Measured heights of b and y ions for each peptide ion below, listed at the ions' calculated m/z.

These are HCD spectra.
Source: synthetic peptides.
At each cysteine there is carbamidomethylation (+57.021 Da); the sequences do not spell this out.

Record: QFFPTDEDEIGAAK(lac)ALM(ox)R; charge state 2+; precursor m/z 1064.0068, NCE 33
	175.12 [999] "y1"
	276.13 [709] "b2"
	423.20 [529] "b3"
	506.28 [314] "y4"
	852.91 [257] "y15^2+"
	905.49 [799] "y8"
	1018.57 [257] "y9"
	1506.71 [393] "y13"

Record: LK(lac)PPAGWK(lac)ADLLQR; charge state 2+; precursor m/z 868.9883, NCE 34
	175.12 [141] "y1"
	303.18 [19] "y2"
	314.21 [105] "b2"
	416.26 [22] "y3"
	529.35 [172] "y4"
	644.37 [41] "y5"
	663.86 [184] "y11^2+"
	712.39 [999] "y12^2+"
	715.41 [87] "y6"
	915.53 [107] "y7"
	1101.61 [21] "y8"
	1158.63 [148] "y9"
	1229.66 [100] "y10"
	1326.72 [177] "y11"
	1423.77 [390] "y12"

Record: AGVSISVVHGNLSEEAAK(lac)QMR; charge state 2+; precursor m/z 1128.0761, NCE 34
	175.12 [280] "y1"
	228.13 [69] "b3"
	315.17 [150] "b4"
	434.22 [111] "y3"
	515.28 [114] "b6"
	771.87 [285] "y13^2+"
	776.41 [177] "y6"
	821.40 [132] "y14^2+"
	850.48 [133] "b9"
	905.45 [137] "y7"
	914.45 [108] "y16^2+"
	1021.54 [81] "b11"
	1034.49 [111] "y8"
	1092.56 [69] "y20^2+"
	1121.53 [350] "y9"
	1234.61 [185] "y10"
	1348.65 [200] "y11"
	1405.67 [880] "y12"
	1479.74 [93] "b15"
	1542.73 [999] "y13"
	1641.80 [346] "y14"

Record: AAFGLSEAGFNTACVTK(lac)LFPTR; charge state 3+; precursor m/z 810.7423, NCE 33
	143.08 [53] "b2"
	175.12 [234] "y1"
	276.17 [41] "y2"
	290.15 [54] "b3"
	347.17 [130] "b4"
	373.22 [996] "y3"
	417.25 [145] "y6^2+"
	460.26 [134] "b5"
	467.77 [40] "y7^2+"
	520.29 [999] "y4"
	547.29 [21] "b6"
	632.84 [21] "y10^2+"
	633.37 [586] "y5"
	676.33 [68] "b7"
	747.37 [47] "b8"
	804.39 [44] "b9"
	833.49 [362] "y6"
	934.54 [811] "y7"
	951.46 [75] "b10"
	1033.60 [339] "y8"
	1065.50 [35] "b11"
	1166.55 [34] "b12"
	1237.58 [38] "b13"
	1264.67 [99] "y10"

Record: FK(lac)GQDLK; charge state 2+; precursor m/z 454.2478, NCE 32
	147.11 [453] "y1"
	260.20 [567] "y2"
	267.14 [9] "b4^2+"
	324.65 [7] "b5^2+"
	348.19 [391] "b2"
	375.22 [107] "y3"
	380.71 [120] "y6^2+"
	405.21 [69] "b3"
	503.28 [28] "y4"
	533.27 [32] "b4"
	560.30 [999] "y5"
	648.30 [147] "b5"
	760.42 [365] "y6"